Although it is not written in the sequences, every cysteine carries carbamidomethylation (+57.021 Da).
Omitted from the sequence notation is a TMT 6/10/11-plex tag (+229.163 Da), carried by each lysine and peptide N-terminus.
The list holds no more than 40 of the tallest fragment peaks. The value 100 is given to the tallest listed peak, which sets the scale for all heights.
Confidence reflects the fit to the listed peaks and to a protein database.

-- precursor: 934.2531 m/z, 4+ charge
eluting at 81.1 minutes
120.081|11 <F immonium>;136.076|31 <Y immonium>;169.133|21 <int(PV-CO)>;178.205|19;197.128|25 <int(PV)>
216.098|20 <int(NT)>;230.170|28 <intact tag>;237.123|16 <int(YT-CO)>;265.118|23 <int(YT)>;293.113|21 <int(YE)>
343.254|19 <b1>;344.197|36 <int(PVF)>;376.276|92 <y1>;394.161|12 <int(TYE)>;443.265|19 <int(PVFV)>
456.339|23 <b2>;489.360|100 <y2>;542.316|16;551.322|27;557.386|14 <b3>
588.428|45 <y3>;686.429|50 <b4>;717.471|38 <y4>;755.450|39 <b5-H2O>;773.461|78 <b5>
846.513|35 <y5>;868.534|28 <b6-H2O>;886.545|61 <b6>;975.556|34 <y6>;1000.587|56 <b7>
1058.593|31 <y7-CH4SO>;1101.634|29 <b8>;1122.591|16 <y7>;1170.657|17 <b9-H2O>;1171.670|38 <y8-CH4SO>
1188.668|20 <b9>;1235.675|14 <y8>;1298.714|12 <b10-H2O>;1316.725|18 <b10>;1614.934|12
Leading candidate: IITESLNTSQYTYEIAPVFVLM(+15.99)EEEVLK 99%
Modifications: oxidation on M22
Chemical formula: C165[13C]8H275N33[15N]2O53S
Monoisotopic mass: 3732.9829 Da
Error: +0.1 ppm
Explained intensity: 94%
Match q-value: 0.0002
Species: Mus musculus
Neutral mass: 3732.983 Da
Order not shown by the fragments: Y11-V20

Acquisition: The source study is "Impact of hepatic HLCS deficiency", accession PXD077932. The sample analysed here came from Mus musculus. The enzyme used for digestion was trypsin. The mass spectrometer used was Orbitrap Fusion Lumos, with HCD as the fragmentation method.